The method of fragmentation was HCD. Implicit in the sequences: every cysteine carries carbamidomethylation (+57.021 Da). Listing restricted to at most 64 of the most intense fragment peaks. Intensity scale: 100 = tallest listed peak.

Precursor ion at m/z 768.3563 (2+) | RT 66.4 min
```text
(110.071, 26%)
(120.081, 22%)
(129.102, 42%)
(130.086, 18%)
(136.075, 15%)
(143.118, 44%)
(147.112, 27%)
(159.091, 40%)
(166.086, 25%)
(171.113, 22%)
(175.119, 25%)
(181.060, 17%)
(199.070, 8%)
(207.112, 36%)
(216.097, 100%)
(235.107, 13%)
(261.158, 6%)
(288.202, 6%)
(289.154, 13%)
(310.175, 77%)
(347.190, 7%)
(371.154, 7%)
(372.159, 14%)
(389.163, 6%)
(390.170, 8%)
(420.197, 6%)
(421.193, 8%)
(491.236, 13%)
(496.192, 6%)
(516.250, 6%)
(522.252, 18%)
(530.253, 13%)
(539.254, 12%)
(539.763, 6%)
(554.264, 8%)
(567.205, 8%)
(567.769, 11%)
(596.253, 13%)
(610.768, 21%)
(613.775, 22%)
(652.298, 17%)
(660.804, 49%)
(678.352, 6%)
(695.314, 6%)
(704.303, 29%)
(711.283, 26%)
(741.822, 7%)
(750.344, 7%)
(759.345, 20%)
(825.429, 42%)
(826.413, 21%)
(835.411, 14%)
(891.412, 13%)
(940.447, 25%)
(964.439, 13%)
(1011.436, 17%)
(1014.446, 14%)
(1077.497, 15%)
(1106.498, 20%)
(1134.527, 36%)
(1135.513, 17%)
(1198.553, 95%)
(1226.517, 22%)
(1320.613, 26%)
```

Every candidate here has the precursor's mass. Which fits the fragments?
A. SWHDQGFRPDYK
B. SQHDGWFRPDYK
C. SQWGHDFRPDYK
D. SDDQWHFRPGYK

Best fit: C

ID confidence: confident, 99%
Fragment ions: 110.07 is imm(H), 120.08 is imm(F), 129.10 is y1-18, 130.09 is y1-17, 136.08 is imm(Y), 147.11 is y1, 159.09 is imm(W), 199.07 is b2-17, 216.10 is b2, 310.18 is y2, 496.19 is WGHD internal, 522.25 is y4, 530.25 is y8-18(2+), 539.25 is y8(2+), 567.77 is y9(2+), 596.25 is b5, 613.78 is b10(2+), 652.30 is y10-17(2+), 660.80 is y10(2+), 678.35 is y5, 695.31 is b11(2+), 711.28 is b6, 759.35 is precursor-18(2+), 825.43 is y6, 940.45 is y7, 1014.45 is b8, 1077.50 is y8, 1134.53 is y9, 1226.52 is b10, 1320.61 is y10